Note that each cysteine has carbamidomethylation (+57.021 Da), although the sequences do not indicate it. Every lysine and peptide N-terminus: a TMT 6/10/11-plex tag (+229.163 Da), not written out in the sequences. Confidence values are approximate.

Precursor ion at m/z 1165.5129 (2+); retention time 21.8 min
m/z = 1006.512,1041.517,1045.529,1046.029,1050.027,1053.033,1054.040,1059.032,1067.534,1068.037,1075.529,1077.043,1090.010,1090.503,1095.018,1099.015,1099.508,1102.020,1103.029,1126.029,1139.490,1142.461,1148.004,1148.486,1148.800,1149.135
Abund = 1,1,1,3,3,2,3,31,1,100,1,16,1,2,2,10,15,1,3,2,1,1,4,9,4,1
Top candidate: TNTSS[Phospho]RNSS[Phospho]NNNSSNK, probability 5%; alternatively TNTS[Phospho]SRNSS[Phospho]NNNSSNK, probability 5%; alternatively T[Phospho]NTSSRNSS[Phospho]NNNSSNK, probability 5%; alternatively TNTSSRNS[Phospho]S[Phospho]NNNSSNK, probability 5%
Localization is not certain.
Neutral mass: 2329.011 Da
Peak assignments, assuming the first: {"y7": 1006.512, "y8-H3PO4": 1075.529, "b8-H2O": 1139.490}

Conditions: Material from Plasmodium falciparum 3D7 was analysed. Conditions of this sample: strain: 3D7 DiCre PP7-HA:loxP; material: schizonts (saponin-lysed parasite pellet); medium: RPMI 1640 with Albumax II in human erythrocytes; extract: SMOAC phosphopeptide enrichment, basic reversed-phase fractionation; tmt channels: vehicle (DMSO) vs rapamycin-induced PP7 disruption, 5 each; fraction: fraction 4. Digestion enzyme: trypsin. The peptide ions were fragmented by CID; the mass spectrometer was Orbitrap Eclipse.